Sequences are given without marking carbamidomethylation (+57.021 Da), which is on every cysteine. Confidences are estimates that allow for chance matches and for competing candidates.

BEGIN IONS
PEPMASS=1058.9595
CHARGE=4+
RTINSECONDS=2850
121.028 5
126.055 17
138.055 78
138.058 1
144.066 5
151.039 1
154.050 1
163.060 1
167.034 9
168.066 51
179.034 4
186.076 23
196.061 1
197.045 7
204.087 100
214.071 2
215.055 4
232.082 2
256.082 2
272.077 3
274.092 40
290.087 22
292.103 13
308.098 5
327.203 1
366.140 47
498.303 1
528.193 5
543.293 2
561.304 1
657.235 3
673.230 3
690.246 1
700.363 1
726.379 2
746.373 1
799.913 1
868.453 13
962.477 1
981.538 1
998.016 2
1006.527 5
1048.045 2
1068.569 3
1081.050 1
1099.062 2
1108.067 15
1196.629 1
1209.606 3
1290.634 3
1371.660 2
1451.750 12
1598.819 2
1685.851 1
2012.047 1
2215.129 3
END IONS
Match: VN(HexNAc4Hex5NeuAc1NeuGc1)LSFPSAQSLPASDTHLK (prob. 0.90)
Molecular formula: C173H278N30O91
Theoretical neutral mass: 4231.8048 Da
Error: +1.0 ppm
Explained intensity: 86%
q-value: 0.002
Organism: Mus musculus
Measured neutral mass: 4231.809 Da
Order not shown by the fragments: V1-L3, P6-A8, P12-A13, S14-D15, T16-K19
Fragment annotation:
m/z 138.055: oxonium HexNAc fragment
m/z 144.066: oxonium HexNAc fragment
m/z 168.066: oxonium HexNAc-2H2O
m/z 186.076: oxonium HexNAc-H2O
m/z 204.087: oxonium HexNAc
m/z 274.092: oxonium NeuAc-H2O
m/z 290.087: oxonium NeuGc-H2O
m/z 292.103: oxonium NeuAc
m/z 308.098: oxonium NeuGc
m/z 327.203: b3
m/z 366.140: oxonium HexHexNAc
m/z 498.303: y4
m/z 528.193: oxonium Hex2HexNAc
m/z 543.293: b5-H2O
m/z 561.304: b5
m/z 657.235: oxonium HexHexNAcNeuAc
m/z 700.363: y6
m/z 726.379: y14^2
m/z 799.913: y15^2
m/z 868.453: y8
m/z 981.538: y9
m/z 1006.527: Y0^2
m/z 1068.569: y10
m/z 1108.067: Y1^2
m/z 1196.629: y11
m/z 1209.606: Y2^2
m/z 1290.634: Y3^2
m/z 1371.660: Y4^2
m/z 1451.750: y14
m/z 1598.819: y15
m/z 1685.851: y16
m/z 2012.047: Y0
m/z 2215.129: Y1

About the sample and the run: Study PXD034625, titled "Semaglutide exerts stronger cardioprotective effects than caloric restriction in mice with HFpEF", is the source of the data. The sample under study is from Mus musculus. enzyme=trypsin. The fragments were produced by HCD.